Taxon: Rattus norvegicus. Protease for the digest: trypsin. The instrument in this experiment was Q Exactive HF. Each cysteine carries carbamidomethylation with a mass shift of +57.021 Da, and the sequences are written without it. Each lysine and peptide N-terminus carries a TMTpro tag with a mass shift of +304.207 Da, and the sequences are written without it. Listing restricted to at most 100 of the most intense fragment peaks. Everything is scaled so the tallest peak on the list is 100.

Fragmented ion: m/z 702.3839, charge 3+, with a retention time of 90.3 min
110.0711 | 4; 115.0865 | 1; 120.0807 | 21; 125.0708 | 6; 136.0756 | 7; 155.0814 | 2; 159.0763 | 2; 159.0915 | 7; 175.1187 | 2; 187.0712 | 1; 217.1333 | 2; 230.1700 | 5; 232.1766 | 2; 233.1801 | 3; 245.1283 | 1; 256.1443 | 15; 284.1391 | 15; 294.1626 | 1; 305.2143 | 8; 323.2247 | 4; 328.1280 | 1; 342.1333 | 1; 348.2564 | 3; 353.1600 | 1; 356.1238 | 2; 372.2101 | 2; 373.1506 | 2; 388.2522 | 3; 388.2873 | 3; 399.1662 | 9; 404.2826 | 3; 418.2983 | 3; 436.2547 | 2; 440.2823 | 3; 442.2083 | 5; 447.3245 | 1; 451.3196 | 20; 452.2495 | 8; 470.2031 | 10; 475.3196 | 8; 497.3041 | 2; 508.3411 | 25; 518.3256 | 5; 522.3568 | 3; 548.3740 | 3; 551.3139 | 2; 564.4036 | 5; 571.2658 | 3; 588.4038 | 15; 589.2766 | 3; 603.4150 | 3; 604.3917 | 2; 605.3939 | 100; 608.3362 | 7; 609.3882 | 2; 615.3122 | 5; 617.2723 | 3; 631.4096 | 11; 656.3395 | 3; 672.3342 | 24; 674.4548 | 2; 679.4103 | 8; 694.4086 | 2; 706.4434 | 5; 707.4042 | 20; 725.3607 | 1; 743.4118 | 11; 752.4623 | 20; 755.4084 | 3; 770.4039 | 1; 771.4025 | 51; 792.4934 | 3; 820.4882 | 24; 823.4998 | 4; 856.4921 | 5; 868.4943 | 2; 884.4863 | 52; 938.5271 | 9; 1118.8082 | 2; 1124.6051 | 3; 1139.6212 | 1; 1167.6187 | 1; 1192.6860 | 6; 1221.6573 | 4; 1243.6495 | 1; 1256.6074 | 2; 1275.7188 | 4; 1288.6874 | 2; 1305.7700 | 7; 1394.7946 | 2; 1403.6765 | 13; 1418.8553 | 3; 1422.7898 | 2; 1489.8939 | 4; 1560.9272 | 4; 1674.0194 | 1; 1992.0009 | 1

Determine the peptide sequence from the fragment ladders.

Neutral mass 2104.130 Da (precursor m/z 702.3839, 3+).

In the y series, reading runs from the C-terminus and begins at water plus a proton (19.018):
y1 451.3196: +432.3018 = K(+304.21)
y2 508.3411: +57.0215 = G
y3 605.3939: +97.0528 = P
y4 752.4623: +147.0684 = F
y5 823.4998: +71.0375 = A
y6 938.5271: +115.0273 = maybe D
y7 1124.6051: +186.0780 = W
y8 1221.6573: +97.0522 = P
Taking the last y ion from MH+ leaves 883.48 = residues left unassigned

Series: b; read from: N-terminus; start: a proton (1.007):
b1 452.2495: +451.2422 = M(+15.99) with the terminal +304.21
b2 615.3122: +163.0627 = Y
b3 672.3342: +57.0220 = G
b4 771.4025: +99.0683 = V
b5 884.4863: +113.0838 = L/I
b7 1167.6187: +283.1324 = tentatively P + W, order unknown

These steps get as far as M(ox)YGVLPW<gap 115.0273>AFPGK, leaving the gaps open. L = Leu or Ile.

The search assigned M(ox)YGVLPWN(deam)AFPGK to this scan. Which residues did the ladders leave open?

Gap 115.0273 -> N(deam) (115.027)
Peptide mass: 2104.131 Da (calculated).

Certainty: 0.99
Marked peaks:
120.0807  immonium F
136.0756  immonium Y
155.0814  int. PG
159.0763  int. N(deam)A-CO
159.0915  immonium W
187.0712  int. N(deam)A
217.1333  int. FP-CO
245.1283  int. FP
256.1443  int. PW-CO
284.1391  int. PW
305.2143  tag ion
373.1506  int. WN(deam)A
399.1662  int. PWN(deam)
451.3196  y1
452.2495  b1
470.2031  int. PWN(deam)A
508.3411  y2
551.3139  b2-CH4SO
605.3939  y3
608.3362  b3-CH4SO
615.3122  b2
617.2723  int. PWN(deam)AF
672.3342  b3
707.4042  b4-CH4SO
743.4118  a4
752.4623  y4
771.4025  b4
820.4882  b5-CH4SO
823.4998  y5
856.4921  a5
884.4863  b5
938.5271  y6
1124.6051  y7
1139.6212  a7
1167.6187  b7
1221.6573  y8